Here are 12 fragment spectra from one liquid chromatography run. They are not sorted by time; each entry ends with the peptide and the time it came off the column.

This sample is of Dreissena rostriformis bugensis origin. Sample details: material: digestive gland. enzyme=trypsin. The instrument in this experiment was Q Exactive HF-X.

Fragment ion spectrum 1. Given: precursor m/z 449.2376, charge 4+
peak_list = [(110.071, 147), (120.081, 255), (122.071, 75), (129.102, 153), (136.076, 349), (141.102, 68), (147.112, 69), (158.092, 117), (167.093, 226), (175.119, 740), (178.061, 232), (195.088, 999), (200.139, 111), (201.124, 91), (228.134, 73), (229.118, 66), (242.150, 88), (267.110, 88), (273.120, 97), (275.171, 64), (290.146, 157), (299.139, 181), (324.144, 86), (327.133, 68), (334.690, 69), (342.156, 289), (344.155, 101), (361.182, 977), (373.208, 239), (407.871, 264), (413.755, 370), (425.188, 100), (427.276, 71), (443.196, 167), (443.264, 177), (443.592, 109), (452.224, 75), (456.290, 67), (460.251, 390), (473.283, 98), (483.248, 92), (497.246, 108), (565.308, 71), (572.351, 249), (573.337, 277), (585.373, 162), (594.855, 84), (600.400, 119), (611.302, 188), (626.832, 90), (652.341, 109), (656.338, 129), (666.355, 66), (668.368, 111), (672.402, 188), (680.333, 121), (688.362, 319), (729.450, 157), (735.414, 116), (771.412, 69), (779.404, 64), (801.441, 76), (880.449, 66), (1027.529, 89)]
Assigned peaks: 175.119 = y1 +R, 290.146 = y2 +D, 361.182 = y3 +A, 460.251 = y4 +V, 573.337 = y5 +L, 688.362 = y6 +D, 801.441 = y7 +I, 626.832 = y11^2, 195.088 = b2 +GH, 342.156 = b3 +F, 497.246 = b9^2, 611.302 = b11^2 +ID, 407.871 = b11^3, 158.092 = y1-17, 273.120 = y2-17, 344.155 = y3-17, 324.144 = b3-18, 425.188 = b4-18, 167.093 = a2, 201.124 = int(TV), 229.118 = int(ID), 267.110 = int(EH), 452.224 = int(GKEH), 110.071 = imm. H, 120.081 = imm. F
Peptide call: GHFTVGKEHIDLVADR
Chance of being right: 99%
RT: 60.9 min

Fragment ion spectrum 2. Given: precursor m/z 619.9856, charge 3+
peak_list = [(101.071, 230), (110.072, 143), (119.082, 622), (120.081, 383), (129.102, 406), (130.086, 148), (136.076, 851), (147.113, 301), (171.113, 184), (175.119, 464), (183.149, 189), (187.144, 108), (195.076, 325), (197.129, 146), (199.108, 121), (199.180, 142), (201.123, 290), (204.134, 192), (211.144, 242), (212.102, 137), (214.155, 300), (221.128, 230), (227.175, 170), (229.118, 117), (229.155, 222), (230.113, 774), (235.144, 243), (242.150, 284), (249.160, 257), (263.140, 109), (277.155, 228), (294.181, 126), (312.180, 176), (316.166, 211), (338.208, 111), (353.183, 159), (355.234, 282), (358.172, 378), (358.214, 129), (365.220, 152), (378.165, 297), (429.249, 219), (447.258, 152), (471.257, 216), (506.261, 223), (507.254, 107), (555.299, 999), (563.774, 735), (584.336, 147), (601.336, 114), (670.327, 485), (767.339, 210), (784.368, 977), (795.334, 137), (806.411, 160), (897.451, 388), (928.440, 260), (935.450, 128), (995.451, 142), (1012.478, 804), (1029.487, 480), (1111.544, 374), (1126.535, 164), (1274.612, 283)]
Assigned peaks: 175.119 = y1 +R, 312.180 = y2 +H, 555.299 = y5 +GSV, 670.327 = y6 +D, 784.368 = y7 +N, 897.451 = y8 +I, 1012.478 = y9 +D, 1111.544 = y10 +V, 1274.612 = y11 +Y, 230.113 = b2 +TQ, 358.172 = b3 +Q, 471.257 = b4 +L, 584.336 = b5 +L, 767.339 = y7-17, 995.451 = y9-17, 806.411 = y14-17^2, 212.102 = b2-18, 199.180 = int(LL-28), 201.123 = int(DI-28), 214.155 = int(QL-28), 227.175 = int(LL), 229.118 = int(DI), 235.144 = int(YV-28), 242.150 = int(QL), 249.160 = int(LY-28), 263.140 = int(YV), 277.155 = int(LY), 355.234 = int(QLL), 378.165 = int(YVD), 101.071 = imm. Q, 110.072 = imm. H, 136.076 = imm. Y
Peptide call: TQQLLYVDINDGSVHR
Chance of being right: 99%
RT: 87.5 min

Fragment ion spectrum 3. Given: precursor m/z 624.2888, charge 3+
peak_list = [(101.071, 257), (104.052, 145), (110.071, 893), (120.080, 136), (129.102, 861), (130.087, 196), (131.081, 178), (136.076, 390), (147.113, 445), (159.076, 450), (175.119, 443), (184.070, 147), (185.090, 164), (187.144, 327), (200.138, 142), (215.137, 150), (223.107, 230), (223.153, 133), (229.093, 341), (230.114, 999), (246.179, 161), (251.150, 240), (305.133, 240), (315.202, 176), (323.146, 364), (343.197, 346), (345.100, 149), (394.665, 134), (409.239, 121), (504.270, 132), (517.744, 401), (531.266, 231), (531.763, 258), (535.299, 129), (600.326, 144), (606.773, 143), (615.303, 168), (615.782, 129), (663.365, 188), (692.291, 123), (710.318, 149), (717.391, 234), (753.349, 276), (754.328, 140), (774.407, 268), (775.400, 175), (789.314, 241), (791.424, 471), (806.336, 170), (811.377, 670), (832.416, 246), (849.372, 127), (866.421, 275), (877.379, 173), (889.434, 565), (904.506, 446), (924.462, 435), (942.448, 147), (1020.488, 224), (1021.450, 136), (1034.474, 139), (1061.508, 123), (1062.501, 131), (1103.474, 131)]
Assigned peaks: 147.113 = y1 +K, 246.179 = y2 +V, 409.239 = y3 +Y, 753.349 = y6 +NDD, 866.421 = y7 +L, 692.291 = b5, 806.336 = b6 +N, 877.379 = b7 +A, 129.102 = y1-18, 130.087 = y1-17, 789.314 = b6-17, 394.665 = b6-18^2, 101.071 = a1, 136.076 = imm. Y
Peptide call: QYRDENAQLNDDYVK
Chance of being right: 99%
RT: 55.4 min

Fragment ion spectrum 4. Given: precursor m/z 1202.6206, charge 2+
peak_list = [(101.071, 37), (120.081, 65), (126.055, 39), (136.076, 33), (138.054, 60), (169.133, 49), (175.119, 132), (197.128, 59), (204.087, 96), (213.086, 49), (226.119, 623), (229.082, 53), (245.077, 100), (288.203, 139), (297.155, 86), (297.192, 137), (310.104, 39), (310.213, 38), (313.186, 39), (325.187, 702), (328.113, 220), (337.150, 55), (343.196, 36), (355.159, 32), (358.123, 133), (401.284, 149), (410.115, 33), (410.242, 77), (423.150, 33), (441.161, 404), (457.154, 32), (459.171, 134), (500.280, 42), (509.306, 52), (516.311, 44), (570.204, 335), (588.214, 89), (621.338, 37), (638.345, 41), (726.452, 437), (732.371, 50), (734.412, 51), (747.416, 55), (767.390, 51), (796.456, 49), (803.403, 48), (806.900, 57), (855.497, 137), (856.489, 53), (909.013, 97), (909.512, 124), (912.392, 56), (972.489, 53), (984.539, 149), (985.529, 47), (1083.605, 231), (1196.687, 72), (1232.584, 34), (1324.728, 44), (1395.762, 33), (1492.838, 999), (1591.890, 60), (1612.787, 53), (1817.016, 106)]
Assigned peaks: 175.119 = y1 +R, 288.203 = y2 +I, 401.284 = y3 +L, 516.311 = y4 +D, 726.452 = y6 +PL, 855.497 = y7 +E, 984.539 = y8 +E, 1083.605 = y9 +V, 1196.687 = y10 +I, 1492.838 = y13 +PAQ, 1591.890 = y14 +V, 796.456 = y14^2, 1817.016 = y16 +PQ, 909.013 = y16^2, 229.082 = b2 +(ac)-AD, 358.123 = b3 +E, 459.171 = b4 +T, 588.214 = b5 +E, 912.392 = b8 +PQV, 441.161 = b4-18, 570.204 = b5-18, 169.133 = int(VP-28), 197.128 = int(VP), 226.119 = int(PQ), 245.077 = int(DE), 297.155 = int(PAQ), 313.186 = int(AQI), 325.187 = int(PQV), 337.150 = int(EPQ-18), 355.159 = int(EPQ), 410.242 = int(PAQI), 509.306 = int(PAQIV), 621.338 = int(PQVPAQ), 101.071 = imm. Q, 909.512 = y16^2 iso1
Peptide call: (ac)-ADETEPQVPAQIVEEPLDLIR
Chance of being right: 99%
RT: 177.2 min

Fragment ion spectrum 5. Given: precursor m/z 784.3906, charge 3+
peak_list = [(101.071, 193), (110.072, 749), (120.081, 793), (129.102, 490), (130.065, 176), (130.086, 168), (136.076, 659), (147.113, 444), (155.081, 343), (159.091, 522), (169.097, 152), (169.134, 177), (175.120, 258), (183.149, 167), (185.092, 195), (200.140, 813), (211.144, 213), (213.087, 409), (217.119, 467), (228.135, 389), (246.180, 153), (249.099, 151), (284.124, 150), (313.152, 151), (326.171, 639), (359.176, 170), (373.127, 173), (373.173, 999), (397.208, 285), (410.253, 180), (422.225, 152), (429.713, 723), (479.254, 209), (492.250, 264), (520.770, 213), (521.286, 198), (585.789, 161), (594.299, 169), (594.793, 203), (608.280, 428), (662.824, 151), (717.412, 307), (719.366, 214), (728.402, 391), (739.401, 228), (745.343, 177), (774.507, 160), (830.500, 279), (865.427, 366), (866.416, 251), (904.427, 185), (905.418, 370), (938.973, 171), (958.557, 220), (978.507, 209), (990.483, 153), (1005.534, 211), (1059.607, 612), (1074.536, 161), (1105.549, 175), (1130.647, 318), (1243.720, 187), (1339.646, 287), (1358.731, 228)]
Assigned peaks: 147.113 = y1 +K, 422.225 = y4 +SST, 521.286 = y5 +V, 865.427 = y8 +TNE, 978.507 = y9 +I, 608.280 = b5, 745.343 = b6 +H, 373.173 = b6^2, 429.713 = b7^2 +I, 479.254 = b8^2 +V, 594.299 = b10^2 +TE, 129.102 = y1-18, 130.086 = y1-17, 159.091 = y3-18^2, 249.099 = b2-17, 520.770 = b9-18^2, 585.789 = b10-17^2, 101.071 = imm. Q, 110.072 = imm. H
Peptide call: HQDNIHIVTEWITNEVSSTK
Chance of being right: 99%
RT: 119.4 min

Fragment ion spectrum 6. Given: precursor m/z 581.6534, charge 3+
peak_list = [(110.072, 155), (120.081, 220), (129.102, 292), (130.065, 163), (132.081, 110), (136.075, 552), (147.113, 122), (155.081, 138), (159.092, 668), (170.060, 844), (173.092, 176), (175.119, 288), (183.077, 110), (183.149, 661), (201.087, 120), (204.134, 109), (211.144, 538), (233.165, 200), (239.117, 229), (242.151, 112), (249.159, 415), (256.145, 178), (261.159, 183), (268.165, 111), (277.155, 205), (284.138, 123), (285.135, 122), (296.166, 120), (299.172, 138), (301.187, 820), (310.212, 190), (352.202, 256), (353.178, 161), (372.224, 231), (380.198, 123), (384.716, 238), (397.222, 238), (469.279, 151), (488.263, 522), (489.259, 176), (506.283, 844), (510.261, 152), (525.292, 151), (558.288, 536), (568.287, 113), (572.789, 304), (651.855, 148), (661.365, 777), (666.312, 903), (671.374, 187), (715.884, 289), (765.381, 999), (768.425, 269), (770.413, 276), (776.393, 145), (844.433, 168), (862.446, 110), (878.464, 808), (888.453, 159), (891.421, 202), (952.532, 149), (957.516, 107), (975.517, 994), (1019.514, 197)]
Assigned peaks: 147.113 = y1 +K, 204.134 = y2 +G, 301.187 = y3 +P, 372.224 = y4 +A, 558.288 = y6 +GE, 671.374 = y7 +I, 768.425 = y8 +P, 384.716 = y8^2, 277.155 = b2 +LY, 862.446 = b7, 770.413 = b14^2, 129.102 = y1-18, 844.433 = b7-18, 957.516 = b8-18, 249.159 = a2, 268.165 = int(PIG), 110.072 = imm. H, 120.081 = imm. F, 136.075 = imm. Y
Peptide call: LYIFHTSLPIGEAPGK
Chance of being right: 99%
RT: 107.1 min

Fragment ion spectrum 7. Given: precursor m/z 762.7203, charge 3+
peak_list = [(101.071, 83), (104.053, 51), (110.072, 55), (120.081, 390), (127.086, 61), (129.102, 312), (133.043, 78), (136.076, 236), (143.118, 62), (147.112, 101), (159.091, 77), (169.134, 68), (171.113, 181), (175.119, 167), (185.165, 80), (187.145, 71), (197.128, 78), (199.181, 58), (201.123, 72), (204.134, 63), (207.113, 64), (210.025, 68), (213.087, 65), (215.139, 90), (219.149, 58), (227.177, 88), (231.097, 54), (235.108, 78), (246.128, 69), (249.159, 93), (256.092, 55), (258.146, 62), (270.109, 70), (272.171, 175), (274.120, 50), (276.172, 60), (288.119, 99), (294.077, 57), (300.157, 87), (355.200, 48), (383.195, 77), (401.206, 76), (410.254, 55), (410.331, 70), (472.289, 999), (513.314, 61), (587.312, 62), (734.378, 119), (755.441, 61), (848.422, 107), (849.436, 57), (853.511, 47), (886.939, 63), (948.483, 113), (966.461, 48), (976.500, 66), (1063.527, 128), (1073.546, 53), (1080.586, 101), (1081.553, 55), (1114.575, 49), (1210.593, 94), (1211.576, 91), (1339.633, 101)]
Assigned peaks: 175.119 = y1 +R, 472.289 = y4 +PSL, 587.312 = y5 +D, 734.378 = y6 +F, 848.422 = y7 +N, 976.500 = y8 +Q, 1063.527 = y9 +S, 1210.593 = y10 +F, 1339.633 = y11 +E, 886.939 = y15^2, 171.113 = b2 +LG, 300.157 = b3 +E, 401.206 = b4 +T, 383.195 = b4-18, 143.118 = a2, 187.145 = int(TL-28), 197.128 = int(TL-18), 201.123 = int(LS), 207.113 = int(FS-28), 213.087 = int(DP), 215.139 = int(TL), 231.097 = int(ET), 235.108 = int(FS), 258.146 = int(KE), 270.109 = int(GET-18), 276.172 = int(FK), 288.119 = int(GET), 101.071 = imm. Q, 120.081 = imm. F
Peptide call: LGETLSAFKEFSQNFDPSLR
Chance of being right: 99%
RT: 134.2 min

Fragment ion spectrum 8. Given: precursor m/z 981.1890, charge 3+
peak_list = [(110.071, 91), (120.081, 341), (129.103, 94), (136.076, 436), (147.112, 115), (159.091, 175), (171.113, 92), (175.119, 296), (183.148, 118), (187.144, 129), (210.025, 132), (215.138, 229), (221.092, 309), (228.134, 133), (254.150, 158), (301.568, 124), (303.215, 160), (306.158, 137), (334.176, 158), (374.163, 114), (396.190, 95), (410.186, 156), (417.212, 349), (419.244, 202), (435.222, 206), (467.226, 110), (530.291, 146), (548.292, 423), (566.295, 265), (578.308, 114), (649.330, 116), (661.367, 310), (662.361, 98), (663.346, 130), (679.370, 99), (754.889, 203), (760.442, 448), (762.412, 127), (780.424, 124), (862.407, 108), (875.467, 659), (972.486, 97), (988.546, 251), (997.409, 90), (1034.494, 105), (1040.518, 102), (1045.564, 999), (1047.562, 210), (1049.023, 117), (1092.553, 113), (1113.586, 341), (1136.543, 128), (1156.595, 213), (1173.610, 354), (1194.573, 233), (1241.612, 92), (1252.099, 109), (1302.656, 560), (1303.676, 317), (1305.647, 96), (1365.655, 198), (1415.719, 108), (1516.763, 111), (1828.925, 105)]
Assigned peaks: 175.119 = y1 +R, 306.158 = y2 +M, 419.244 = y3 +I, 548.292 = y4 +E, 661.367 = y5 +L, 760.442 = y6 +V, 875.467 = y7 +D, 988.546 = y8 +L, 1045.564 = y9 +G, 1173.610 = y10 +Q, 1302.656 = y11 +E, 1828.925 = y16, 221.092 = b2 +YG, 334.176 = b3 +L, 435.222 = b4 +T, 762.412 = b7 +LVD, 1113.586 = b10 +THL, 649.330 = b12^2 +PS, 1156.595 = y10-17, 578.308 = y10-18^2, 417.212 = b4-18, 530.291 = b5-18, 754.889 = b14-18^2, 171.113 = int(GL), 187.144 = int(LT-28), 215.138 = int(LT), 467.226 = int(DTHL), 110.071 = imm. H, 136.076 = imm. Y
Peptide call: YGLTLVDTHLPSQTLEQGLDVLEIMR
Chance of being right: 90%
RT: 175.2 min

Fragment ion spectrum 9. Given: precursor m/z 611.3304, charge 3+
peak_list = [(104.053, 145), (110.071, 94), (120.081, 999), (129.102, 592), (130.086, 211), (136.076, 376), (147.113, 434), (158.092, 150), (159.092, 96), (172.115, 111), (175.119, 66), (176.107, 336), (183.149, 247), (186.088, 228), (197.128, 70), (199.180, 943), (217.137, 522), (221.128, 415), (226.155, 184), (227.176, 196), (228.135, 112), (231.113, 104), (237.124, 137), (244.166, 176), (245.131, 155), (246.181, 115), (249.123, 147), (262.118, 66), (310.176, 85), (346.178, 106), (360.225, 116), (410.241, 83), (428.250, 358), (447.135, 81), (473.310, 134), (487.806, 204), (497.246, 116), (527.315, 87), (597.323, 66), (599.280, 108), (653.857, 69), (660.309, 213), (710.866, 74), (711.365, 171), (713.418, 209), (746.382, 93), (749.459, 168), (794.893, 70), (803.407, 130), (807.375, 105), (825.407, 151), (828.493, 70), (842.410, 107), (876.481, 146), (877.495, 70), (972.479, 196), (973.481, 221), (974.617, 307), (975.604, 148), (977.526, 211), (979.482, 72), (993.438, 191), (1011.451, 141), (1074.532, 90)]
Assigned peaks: 147.113 = y1 +K, 246.181 = y2 +V, 360.225 = y3 +N, 473.310 = y4 +I, 749.459 = y6 +YI, 974.617 = y8 +PK, 487.806 = y8^2, 710.866 = y12^2, 746.382 = y13^2 +A, 803.407 = y14^2 +N, 227.176 = b2 +II, 129.102 = y1-18, 130.086 = y1-17, 794.893 = y14-17^2, 199.180 = a2, 447.135 = int(DTDD), 136.076 = imm. Y
Peptide call: IINADTDDPKYIINVK
Chance of being right: 99%
RT: 82.7 min

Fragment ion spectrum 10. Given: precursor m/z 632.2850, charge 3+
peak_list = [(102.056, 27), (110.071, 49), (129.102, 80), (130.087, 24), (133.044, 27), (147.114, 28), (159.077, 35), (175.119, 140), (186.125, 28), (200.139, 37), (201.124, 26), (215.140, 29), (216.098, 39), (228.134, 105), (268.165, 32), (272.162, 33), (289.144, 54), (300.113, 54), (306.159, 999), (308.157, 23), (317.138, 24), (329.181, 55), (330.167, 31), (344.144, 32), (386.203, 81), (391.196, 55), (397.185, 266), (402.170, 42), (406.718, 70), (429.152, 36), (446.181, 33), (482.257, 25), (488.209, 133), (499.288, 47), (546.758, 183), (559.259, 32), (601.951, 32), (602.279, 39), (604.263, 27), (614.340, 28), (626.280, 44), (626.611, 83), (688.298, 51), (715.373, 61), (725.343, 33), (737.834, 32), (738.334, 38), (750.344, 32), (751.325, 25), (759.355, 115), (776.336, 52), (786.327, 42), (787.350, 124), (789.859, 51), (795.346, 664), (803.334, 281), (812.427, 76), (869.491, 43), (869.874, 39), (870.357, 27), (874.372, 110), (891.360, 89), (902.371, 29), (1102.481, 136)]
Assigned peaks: 175.119 = y1 +R, 306.159 = y2 +M, 289.144 = y4^2 +RD, 397.185 = y6^2 +SE, 546.758 = y9^2 +ALD, 789.859 = y13^2, 317.138 = b2 +C(cam)R, 446.181 = b3 +E, 559.259 = b4 +L, 803.334 = b6 +ED, 402.170 = b6^2, 874.372 = b7 +A, 1102.481 = b9 +LD, 737.834 = b12^2 +SER, 795.346 = b13^2 +D, 776.336 = y6-17, 891.360 = y7-17, 300.113 = b2-17, 429.152 = b3-17, 133.044 = a1, 626.280 = prec-18^3, 626.611 = prec-17^3, 488.209 = int(DSER), 102.056 = imm. E, 738.334 = b12^2 iso1
Peptide call: C(cam)RELEDALDSERDMR
Chance of being right: 99%
RT: 66.1 min

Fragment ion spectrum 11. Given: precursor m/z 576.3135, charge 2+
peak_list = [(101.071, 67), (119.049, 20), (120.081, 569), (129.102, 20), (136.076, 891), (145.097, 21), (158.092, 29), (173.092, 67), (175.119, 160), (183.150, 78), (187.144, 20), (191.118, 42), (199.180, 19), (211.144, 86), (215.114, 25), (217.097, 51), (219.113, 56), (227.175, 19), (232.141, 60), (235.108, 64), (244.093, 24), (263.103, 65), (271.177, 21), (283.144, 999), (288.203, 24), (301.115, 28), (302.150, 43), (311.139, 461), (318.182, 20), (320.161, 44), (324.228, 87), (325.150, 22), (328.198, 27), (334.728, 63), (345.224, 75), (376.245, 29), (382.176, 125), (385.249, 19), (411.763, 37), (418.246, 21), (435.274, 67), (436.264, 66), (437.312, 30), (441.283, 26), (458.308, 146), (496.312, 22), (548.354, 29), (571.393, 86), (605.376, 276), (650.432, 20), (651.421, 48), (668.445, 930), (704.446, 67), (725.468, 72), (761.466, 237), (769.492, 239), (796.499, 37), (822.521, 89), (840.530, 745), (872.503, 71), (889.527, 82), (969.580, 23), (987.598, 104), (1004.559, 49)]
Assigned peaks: 175.119 = y1 +R, 288.203 = y2 +L, 435.274 = y3 +F, 548.354 = y4 +L, 605.376 = y5 +G, 704.446 = y6 +V, 761.466 = y7 +G, 889.527 = y8 +Q, 1004.559 = y9 +D, 263.103 = b2 +FD, 158.092 = y1-17, 271.177 = y2-17, 418.246 = y3-17, 872.503 = y8-17, 235.108 = a2, 301.115 = int(DQG), 318.182 = int(GLF), 101.071 = imm. Q, 120.081 = imm. F
Peptide call: FDQGVGLFLR
Chance of being right: 99%
Probably mixed in: YFATPILLGR [z=2] - 232.141 = y2, 311.139 = b2, 345.224 = y3, 382.176 = b3, 458.308 = y4, 571.393 = y5, 668.445 = y6, 769.492 = y7, 840.530 = y8, 987.598 = y9
RT: 111.1 min

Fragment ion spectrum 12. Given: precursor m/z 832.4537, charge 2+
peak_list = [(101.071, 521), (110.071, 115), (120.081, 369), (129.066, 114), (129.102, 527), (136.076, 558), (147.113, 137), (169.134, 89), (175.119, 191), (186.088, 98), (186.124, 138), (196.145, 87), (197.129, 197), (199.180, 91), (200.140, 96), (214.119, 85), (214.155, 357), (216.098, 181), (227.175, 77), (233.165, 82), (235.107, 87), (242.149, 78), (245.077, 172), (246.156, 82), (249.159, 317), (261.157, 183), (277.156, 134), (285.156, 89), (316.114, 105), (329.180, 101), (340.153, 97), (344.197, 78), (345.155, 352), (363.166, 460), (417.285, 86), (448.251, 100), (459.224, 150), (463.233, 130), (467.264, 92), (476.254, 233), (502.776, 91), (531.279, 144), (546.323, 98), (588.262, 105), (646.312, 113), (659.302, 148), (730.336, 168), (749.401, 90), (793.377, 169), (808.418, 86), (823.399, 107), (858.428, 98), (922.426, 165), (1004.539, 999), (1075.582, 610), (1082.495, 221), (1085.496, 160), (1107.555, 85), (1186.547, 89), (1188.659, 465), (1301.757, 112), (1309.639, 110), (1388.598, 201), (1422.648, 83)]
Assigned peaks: 147.113 = y1 +K, 417.285 = y4 +AAK, 546.323 = y5 +E, 808.418 = y7 +FD, 1004.539 = y9 +PV, 502.776 = y9^2, 1075.582 = y10 +A, 1188.659 = y11 +L, 1301.757 = y12 +I, 235.107 = b2 +FS, 363.166 = b3 +Q, 476.254 = b4 +I, 129.102 = y1-18, 345.155 = b3-18, 459.224 = b4-17, 316.114 = int(DEA), 329.180 = int(SQI), 344.197 = int(PVF), 588.262 = int(PVFDE), 659.302 = int(PVFDEA), 101.071 = imm. Q, 120.081 = imm. F
Peptide call: FSQILAPVFDEAAKK
Chance of being right: 99%
RT: 99.7 min